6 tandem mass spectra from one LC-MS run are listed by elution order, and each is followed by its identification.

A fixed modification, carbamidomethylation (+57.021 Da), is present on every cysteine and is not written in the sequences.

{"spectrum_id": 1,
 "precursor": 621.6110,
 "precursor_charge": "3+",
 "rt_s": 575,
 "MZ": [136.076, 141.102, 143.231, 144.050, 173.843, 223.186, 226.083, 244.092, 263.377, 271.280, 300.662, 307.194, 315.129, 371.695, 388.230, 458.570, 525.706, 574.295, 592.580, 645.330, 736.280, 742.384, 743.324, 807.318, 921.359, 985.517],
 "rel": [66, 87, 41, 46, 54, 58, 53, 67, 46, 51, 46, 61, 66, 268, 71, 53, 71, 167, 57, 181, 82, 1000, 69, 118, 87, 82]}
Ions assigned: {"226.083": "internal NE-H2O", "244.092": "internal NE", "315.129": "internal EAN", "371.695": "y_8 2+", "388.230": "y_4", "525.706": "b_9 2+", "574.295": "y_6", "645.330": "y_7", "736.280": "b_6", "742.384": "y_8", "743.324": "b_7-CH4SO", "807.318": "b_7", "921.359": "b_8"}
Assignment: KM[Oxidation]DESEANEAPAGEAAAR
Confidence: 90%
Not ruled out: nothing close
Mods: oxidation on M2 | Chemical formula: C73H119N23O32S | Calculated mass: 1861.8112 Da | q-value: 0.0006 | Protein match: Oxidation resistance protein 1 (Oxr1, Q4KMM3) | Residues: 625-642 | Species: Mus musculus | Observed mass: 1861.811 Da

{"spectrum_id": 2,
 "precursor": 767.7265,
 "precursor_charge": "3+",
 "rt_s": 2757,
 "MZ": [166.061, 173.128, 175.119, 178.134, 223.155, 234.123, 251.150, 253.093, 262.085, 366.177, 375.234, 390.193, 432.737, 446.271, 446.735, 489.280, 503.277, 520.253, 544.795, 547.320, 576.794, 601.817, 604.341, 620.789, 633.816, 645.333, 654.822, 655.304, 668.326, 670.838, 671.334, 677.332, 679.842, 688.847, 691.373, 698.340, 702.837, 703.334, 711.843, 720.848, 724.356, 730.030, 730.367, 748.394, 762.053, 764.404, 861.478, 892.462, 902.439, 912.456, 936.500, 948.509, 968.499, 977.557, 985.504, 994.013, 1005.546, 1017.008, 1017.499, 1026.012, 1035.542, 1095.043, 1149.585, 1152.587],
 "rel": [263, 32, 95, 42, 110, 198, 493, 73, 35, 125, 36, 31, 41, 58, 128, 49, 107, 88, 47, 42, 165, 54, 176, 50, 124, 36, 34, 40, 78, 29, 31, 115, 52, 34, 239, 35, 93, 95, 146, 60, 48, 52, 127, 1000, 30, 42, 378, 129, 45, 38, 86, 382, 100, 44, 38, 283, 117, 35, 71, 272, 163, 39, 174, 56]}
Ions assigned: {"175.119": "y_1", "223.155": "a_2", "251.150": "b_2", "253.093": "internal HD", "262.085": "internal M[Oxidation]N", "366.177": "b_3", "375.234": "y_3", "446.271": "y_4", "446.735": "b_7 2+", "503.277": "b_8 2+", "547.320": "y_5", "576.794": "b_9 2+", "604.341": "y_6", "633.816": "b_10 2+", "668.326": "b_11-H2O 2+", "677.332": "b_11 2+", "691.373": "y_7", "711.843": "b_12-H2O 2+", "720.848": "b_12 2+", "730.030": "y_20 3+", "730.367": "y_20 3+ 13C", "748.394": "y_8", "762.053": "p-NH3 3+", "764.404": "b_6", "861.478": "y_9", "892.462": "b_7", "936.500": "y_18-CH4SO 2+", "948.509": "y_10", "968.499": "y_18 2+", "977.557": "a_8", "994.013": "y_19-CH4SO 2+", "1005.546": "b_8", "1017.008": "y_19-H2O 2+", "1017.499": "y_19-NH3 2+", "1026.012": "y_19 2+", "1035.542": "y_11", "1149.585": "y_12", "1152.587": "b_9"}
Assignment: IHDLREQLM[Oxidation]NSSLGSGTASLR
Confidence: 99%
Not ruled out: nothing close
Mods: oxidation on M9 | Chemical formula: C94H161N31O34S | Calculated mass: 2300.1543 Da | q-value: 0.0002 | Protein match: Disks large homolog 4 (Dlg4, Q62108) | Residues: 404-424 | Species: Mus musculus | Observed mass: 2300.158 Da

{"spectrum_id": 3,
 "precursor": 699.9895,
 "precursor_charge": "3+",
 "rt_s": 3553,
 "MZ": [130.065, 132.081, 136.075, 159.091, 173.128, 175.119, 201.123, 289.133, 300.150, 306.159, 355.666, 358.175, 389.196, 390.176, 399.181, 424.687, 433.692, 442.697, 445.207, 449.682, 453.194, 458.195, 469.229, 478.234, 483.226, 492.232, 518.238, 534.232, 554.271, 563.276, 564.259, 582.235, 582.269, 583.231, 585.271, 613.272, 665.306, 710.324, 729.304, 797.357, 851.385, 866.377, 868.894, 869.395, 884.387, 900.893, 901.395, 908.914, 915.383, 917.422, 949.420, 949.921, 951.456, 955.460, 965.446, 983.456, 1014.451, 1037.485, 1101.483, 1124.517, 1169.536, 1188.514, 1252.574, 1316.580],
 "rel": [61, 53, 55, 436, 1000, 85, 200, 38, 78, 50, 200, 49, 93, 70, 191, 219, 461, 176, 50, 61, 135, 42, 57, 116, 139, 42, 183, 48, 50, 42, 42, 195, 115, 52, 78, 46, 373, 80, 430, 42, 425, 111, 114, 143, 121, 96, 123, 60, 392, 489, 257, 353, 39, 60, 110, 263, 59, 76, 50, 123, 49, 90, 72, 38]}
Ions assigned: {"136.075": "Y immonium", "159.091": "W immonium", "173.128": "a_2", "175.119": "y_1", "201.123": "b_2", "289.133": "y_2-NH3", "306.159": "y_2", "358.175": "internal PPY", "389.196": "y_3-CH4SO", "445.207": "internal PPYS", "449.682": "y_6-NH3 2+", "453.194": "y_3", "458.195": "y_6 2+", "518.238": "y_4-CH4SO", "582.235": "y_4", "582.269": "internal PPYSH", "613.272": "internal PYSHQ", "665.306": "y_5-CH4SO", "710.324": "internal PPYSHQ", "729.304": "y_5", "851.385": "y_6-CH4SO", "868.894": "y_14-CH4SO 2+", "869.395": "y_14-CH4SO 2+ 13C", "900.893": "y_14 2+", "901.395": "y_14 2+ 13C", "915.383": "y_6", "917.422": "y_15-CH4SO 2+", "949.420": "y_15 2+", "949.921": "y_15 2+ 13C", "1014.451": "y_7", "1037.485": "y_8-CH4SO", "1101.483": "y_8", "1124.517": "y_9-CH4SO", "1188.514": "y_9", "1252.574": "y_10-CH4SO", "1316.580": "y_10"}
Assignment: TVPPYSHQSSVWFEM[Oxidation]MR
Confidence: 90%
Not ruled out: TVPPYSHQSSVWFEMM[Oxidation]R, 10%
Positional isomers that this scan does not fully resolve.
Mods: oxidation on M15 | Chemical formula: C94H136N24O27S2 | Calculated mass: 2096.9448 Da | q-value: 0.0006 | Protein match: Glutamate receptor ionotropic, NMDA 1 (Grin1, P35438) | Residues: 140-156 | Species: Mus musculus | Observed mass: 2096.947 Da

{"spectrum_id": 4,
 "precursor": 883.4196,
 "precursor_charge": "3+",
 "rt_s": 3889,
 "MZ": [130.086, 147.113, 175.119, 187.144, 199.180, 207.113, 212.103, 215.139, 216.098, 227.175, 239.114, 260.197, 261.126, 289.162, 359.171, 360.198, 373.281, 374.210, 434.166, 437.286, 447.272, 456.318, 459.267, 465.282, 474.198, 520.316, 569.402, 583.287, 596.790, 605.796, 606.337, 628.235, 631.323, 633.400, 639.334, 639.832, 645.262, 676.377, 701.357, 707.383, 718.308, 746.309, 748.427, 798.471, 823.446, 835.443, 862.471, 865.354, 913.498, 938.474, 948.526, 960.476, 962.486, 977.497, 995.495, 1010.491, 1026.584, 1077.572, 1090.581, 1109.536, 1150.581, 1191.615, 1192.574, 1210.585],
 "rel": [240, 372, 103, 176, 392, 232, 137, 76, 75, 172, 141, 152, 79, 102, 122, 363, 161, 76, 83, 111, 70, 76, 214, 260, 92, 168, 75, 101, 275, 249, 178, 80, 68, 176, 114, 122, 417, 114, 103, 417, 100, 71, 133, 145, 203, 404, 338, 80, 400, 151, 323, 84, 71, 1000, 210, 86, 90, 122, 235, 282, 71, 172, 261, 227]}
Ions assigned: {"175.119": "y_1", "207.113": "a_2", "289.162": "y_2", "360.198": "y_3", "459.267": "y_4", "606.337": "y_5", "707.383": "y_6", "835.443": "y_7", "948.526": "y_8", "1010.491": "b_9", "1077.572": "y_9", "1191.615": "y_10"}
Assignment: SFQGKDSIFGENM[Oxidation]NELQTFVANR
Confidence: 99%
Not ruled out: nothing close
Mods: oxidation on M13 | Chemical formula: C114H174N32O39S | Calculated mass: 2647.2337 Da | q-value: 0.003 | Protein match: Glutamate receptor ionotropic, NMDA 2A (Grin2a, P35436) | Residues: 948-970 | Species: Mus musculus | Observed mass: 2647.237 Da

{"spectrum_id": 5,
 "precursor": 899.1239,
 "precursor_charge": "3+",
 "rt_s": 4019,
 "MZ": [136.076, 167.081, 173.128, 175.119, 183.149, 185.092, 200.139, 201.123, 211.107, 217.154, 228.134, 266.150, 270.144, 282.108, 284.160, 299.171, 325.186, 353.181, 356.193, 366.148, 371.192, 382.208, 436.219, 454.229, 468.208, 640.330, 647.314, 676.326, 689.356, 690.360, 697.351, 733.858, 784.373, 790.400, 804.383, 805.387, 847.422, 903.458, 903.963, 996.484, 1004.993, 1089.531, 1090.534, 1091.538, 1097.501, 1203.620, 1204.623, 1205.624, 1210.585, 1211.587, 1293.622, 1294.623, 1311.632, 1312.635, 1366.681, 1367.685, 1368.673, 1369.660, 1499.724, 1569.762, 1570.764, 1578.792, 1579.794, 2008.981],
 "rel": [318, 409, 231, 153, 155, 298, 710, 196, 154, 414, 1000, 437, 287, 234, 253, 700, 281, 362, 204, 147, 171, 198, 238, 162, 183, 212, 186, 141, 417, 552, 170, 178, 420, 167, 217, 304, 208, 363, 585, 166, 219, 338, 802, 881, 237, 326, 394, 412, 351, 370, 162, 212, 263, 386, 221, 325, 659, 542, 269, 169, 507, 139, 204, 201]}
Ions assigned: {"136.076": "Y immonium", "200.139": "a_2", "211.107": "b_2-NH3", "217.154": "y_2", "228.134": "b_2", "266.150": "internal PSV-H2O", "284.160": "internal PSV", "325.186": "internal PLN", "356.193": "b_3", "371.192": "internal PSVS", "382.208": "internal GPLN", "640.330": "internal PLNLSD", "647.314": "b_5", "784.373": "b_6", "903.458": "b_16 2+", "903.963": "b_16 2+ 13C", "1097.501": "b_9", "1210.585": "b_10", "1211.587": "b_10 13C", "1293.622": "b_11-H2O", "1294.623": "b_11-H2O 13C", "1311.632": "b_11", "1312.635": "b_11 13C", "1578.792": "b_14", "1579.794": "b_14 13C"}
Assignment: NLQQYHPTDITGPLNLSDPSVSTVV
Confidence: 90%
Not ruled out: nothing close
Mods: none | Chemical formula: C118H187N31O41 | Calculated mass: 2694.3501 Da | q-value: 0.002 | Protein match: Isoform 2 of Glutamate receptor ionotropic, NMDA 1 (Grin1, P35438-2) | Residues: 861-885 | Species: Mus musculus | Observed mass: 2694.350 Da
Another precursor seems to contribute: VQAMYIWVDGTGEGLR/2 at m/z 897.95, with y_1 175.119, b_3 299.171, y_7 689.356, y_8 804.383, y_10 1089.531

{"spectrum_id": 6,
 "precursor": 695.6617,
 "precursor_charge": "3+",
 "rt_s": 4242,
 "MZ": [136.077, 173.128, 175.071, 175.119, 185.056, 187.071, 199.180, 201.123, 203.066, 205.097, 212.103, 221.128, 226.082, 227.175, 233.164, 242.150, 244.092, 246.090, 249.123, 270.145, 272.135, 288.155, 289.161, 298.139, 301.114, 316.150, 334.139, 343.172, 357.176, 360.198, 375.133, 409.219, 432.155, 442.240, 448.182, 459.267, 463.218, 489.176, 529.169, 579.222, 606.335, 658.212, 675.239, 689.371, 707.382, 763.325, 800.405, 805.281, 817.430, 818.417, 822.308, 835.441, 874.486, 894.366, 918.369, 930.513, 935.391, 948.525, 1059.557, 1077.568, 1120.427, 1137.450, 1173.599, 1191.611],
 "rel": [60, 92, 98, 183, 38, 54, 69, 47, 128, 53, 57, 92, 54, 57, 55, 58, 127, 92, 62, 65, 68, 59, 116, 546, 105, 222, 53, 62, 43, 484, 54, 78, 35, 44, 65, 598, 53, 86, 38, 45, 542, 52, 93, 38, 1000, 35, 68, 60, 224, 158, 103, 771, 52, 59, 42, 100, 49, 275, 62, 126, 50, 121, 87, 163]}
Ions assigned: {"173.128": "internal SI-CO", "175.071": "a_2", "175.119": "y_1", "185.056": "b_2-H2O", "187.071": "internal GE", "201.123": "internal SI", "203.066": "b_2", "205.097": "internal FG", "221.128": "internal TF-CO", "226.082": "internal EN-H2O", "242.150": "internal LQ", "244.092": "internal EN", "246.090": "internal NM", "249.123": "internal TF", "272.135": "y_2-NH3", "288.155": "a_3", "289.161": "y_2", "298.139": "b_3-H2O", "301.114": "internal GEN", "316.150": "b_3", "334.139": "internal FGE", "343.172": "y_3-NH3", "357.176": "internal NEL", "360.198": "y_3", "375.133": "internal ENM", "409.219": "y_7-H2O 2+", "432.155": "internal GENM", "442.240": "y_4-NH3", "448.182": "internal FGEN", "459.267": "y_4", "463.218": "b_4", "489.176": "internal ENMN", "606.335": "y_5", "689.371": "y_6-H2O", "707.382": "y_6", "763.325": "b_7", "817.430": "y_7-H2O", "818.417": "y_7-NH3", "835.441": "y_7", "894.366": "b_8", "930.513": "y_8-H2O", "948.525": "y_8", "1059.557": "y_9-H2O", "1077.568": "y_9", "1120.427": "b_10-NH3", "1137.450": "b_10", "1173.599": "y_10-H2O", "1191.611": "y_10"}
Assignment: DSIFGENMNELQTFVANR
Confidence: 99%
Not ruled out: nothing close
Mods: none | Chemical formula: C89H137N25O31S | Calculated mass: 2083.9633 Da | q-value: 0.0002 | Protein match: Glutamate receptor ionotropic, NMDA 2A (Grin2a, P35436) | Residues: 953-970 | Species: Mus musculus | Observed mass: 2083.963 Da

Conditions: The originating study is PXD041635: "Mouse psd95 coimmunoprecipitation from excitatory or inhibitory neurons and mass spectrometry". Organism: Mus musculus. Protein cleavage by trypsin. Spectra were acquired by HCD fragmentation; the instrument was LTQ.